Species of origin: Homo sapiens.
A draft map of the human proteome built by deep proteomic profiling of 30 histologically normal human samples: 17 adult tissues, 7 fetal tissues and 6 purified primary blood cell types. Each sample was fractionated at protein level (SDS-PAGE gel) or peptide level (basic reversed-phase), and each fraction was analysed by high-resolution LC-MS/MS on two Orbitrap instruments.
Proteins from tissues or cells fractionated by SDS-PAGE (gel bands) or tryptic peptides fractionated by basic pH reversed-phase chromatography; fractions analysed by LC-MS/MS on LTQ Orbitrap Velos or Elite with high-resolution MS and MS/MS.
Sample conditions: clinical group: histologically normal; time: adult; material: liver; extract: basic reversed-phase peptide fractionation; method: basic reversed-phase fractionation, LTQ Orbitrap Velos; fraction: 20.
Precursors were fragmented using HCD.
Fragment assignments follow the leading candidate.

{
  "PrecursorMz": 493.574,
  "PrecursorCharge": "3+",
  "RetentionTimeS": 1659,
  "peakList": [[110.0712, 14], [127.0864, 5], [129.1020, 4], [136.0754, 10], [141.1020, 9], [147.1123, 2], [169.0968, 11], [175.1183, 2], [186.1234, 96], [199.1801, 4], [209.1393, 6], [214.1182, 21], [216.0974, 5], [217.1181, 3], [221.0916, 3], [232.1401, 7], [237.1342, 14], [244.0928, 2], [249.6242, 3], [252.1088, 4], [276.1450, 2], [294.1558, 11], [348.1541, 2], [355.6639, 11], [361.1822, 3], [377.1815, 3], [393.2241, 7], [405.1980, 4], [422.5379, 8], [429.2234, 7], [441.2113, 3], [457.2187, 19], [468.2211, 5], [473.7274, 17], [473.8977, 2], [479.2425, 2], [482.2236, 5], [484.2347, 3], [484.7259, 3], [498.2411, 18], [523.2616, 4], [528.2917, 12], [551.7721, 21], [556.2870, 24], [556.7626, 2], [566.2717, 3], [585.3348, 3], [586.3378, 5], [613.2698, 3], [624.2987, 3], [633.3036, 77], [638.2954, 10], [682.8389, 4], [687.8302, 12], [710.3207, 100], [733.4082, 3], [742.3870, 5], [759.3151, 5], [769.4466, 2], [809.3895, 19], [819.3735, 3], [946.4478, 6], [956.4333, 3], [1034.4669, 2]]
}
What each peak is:
110.0712 → imm. H
136.0754 → imm. Y
175.1183 → y1
186.1234 → a2
209.1393 → int VH-28
214.1182 → b2
221.0916 → int YG
232.1401 → y2
237.1342 → int VH
249.6242 → y4(2+)
294.1558 → int GVH
355.6639 → y6(2+)
361.1822 → y3
377.1815 → b3
393.2241 → int GVHV
405.1980 → y7(2+)
422.5379 → y11(3+)
457.2187 → int YGVH
473.7274 → y8(2+)
498.2411 → y4
523.2616 → y9(2+)
551.7721 → y10(2+)
613.2698 → y5
624.2987 → b11(2+)
633.3036 → y11(2+)
682.8389 → y12(2+)
710.3207 → y6
809.3895 → y7
946.4478 → y8
Shortlist:
1) NVYGVHVPDHEGR | 99%
PTMs: none | Calculated monoisotopic mass: 1477.7062 Da | Explained intensity: 74% | Backbone bonds with an ion: 12 of 12 | Source protein: Long-chain fatty acid transport protein 2 (SLC27A2, O14975)